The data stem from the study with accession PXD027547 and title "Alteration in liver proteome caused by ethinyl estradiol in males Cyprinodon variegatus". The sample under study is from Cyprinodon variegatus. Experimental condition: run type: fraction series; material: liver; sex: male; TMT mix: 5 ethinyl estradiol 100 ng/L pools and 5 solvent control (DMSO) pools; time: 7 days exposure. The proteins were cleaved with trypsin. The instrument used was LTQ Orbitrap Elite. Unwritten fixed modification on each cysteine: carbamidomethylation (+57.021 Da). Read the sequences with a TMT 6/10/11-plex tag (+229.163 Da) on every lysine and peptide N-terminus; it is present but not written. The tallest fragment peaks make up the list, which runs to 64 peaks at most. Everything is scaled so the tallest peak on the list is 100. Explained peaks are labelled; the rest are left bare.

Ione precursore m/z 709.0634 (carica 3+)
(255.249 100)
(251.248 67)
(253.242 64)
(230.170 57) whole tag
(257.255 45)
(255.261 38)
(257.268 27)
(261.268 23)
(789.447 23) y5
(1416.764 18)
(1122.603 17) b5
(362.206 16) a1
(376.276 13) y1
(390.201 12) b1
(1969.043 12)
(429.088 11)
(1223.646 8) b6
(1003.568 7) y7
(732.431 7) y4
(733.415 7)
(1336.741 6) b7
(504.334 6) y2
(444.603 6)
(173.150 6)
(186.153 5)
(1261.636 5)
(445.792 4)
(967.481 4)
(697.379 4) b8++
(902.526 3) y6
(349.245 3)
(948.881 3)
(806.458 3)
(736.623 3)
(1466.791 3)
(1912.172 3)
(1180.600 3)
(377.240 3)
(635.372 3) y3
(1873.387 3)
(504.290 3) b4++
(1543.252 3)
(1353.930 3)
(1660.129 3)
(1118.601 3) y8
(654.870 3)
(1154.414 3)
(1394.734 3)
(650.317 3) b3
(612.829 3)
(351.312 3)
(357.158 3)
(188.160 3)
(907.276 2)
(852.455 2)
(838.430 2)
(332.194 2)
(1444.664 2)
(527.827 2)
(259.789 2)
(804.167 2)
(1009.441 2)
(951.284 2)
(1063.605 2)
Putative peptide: CPYKDTLGPMQK (0.99)
Chemical formula: C86[13C]12H160N19[15N]3O25S2
Calculated mass: 2124.1680 Da
Share of listed intensity explained: 27%
Cleavages seen: 10 of 11
Organism: Cyprinodon variegatus
Neutral mass: 2124.168 Da
Order taken from the database: P2-Y3